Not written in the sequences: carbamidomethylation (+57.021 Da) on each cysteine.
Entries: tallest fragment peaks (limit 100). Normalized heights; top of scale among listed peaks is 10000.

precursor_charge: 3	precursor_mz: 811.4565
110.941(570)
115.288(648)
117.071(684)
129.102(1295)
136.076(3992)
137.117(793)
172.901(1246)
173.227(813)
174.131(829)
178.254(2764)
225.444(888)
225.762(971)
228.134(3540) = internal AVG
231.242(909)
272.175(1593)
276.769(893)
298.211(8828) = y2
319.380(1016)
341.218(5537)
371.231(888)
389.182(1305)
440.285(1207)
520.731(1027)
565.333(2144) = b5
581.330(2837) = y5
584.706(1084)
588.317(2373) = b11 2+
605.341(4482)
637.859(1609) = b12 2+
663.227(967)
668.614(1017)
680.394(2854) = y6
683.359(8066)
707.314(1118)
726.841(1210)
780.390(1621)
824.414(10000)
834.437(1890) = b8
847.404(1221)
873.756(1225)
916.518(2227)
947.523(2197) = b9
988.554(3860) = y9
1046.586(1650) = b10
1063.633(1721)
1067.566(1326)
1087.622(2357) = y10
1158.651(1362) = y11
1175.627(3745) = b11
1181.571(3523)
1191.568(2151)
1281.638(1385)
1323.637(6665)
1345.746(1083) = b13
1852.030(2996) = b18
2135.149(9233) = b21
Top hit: AR[Label:13C(6)15N(4)]DIVPGDIVEVAVGDK[Label:13C(6)15N(2)]VPADIR[Label:13C(6)15N(4)]
Confidence: weak
Other contenders: AR[Label:13C(6)15N(4)]DIVPGDIVEVAVGDK[Label:13C(6)15N(2)]VPADLR[Label:13C(6)15N(4)] [weak]
The I/L forms fit the peaks equally well.
Neutral mass: 2431.348 Da

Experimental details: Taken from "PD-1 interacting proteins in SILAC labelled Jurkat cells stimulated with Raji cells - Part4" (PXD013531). The sample is from Homo sapiens. Conditions of this sample: strain: Jurkat T cells with heavy-labelled Raji B cells; material: PD-1-OST affinity-purified complexes from cell lysate; extract: Strep-Tactin affinity purification. Proteolytic enzyme: trypsin. For these measurements the instrument was Orbitrap Fusion Lumos. Note that fragments of known charge are reported as if singly charged.